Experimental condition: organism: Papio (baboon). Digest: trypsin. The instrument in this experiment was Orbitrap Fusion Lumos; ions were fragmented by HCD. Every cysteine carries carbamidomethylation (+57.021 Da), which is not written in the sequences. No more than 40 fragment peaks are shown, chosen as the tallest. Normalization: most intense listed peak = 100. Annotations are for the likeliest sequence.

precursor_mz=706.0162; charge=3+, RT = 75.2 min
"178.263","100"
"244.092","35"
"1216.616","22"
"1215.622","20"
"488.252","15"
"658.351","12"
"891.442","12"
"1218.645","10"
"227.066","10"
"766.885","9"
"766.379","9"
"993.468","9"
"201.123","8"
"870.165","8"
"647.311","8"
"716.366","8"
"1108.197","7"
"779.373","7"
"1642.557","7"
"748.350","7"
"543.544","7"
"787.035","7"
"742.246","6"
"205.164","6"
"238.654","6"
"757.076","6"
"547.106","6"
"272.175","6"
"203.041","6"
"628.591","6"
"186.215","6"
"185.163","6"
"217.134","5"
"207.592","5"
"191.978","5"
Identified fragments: 227.066 -> b2-NH3, 244.092 -> b2, 647.311 -> y5, 766.379 -> y13++, 766.885 -> y13++ isotope, 891.442 -> y7, 1215.622 -> y10, 1216.616 -> y10 isotope
Interpretation: DQIDITTNPVQMLHEFSK - highly likely
Elemental formula: C92H146N24O31S; Precursor mass error: -1.8 ppm; Matched intensity: 30%; Bonds covered: 5 of 17; Protein match: ADAM metallopeptidase domain 23 (ADAM23, A0A8I5P1E8); Residues: 357-374; Order not shown by the fragments: D1-Q2, I3-I5, T6-N8, P9-Q11, M12-L13, H14-K18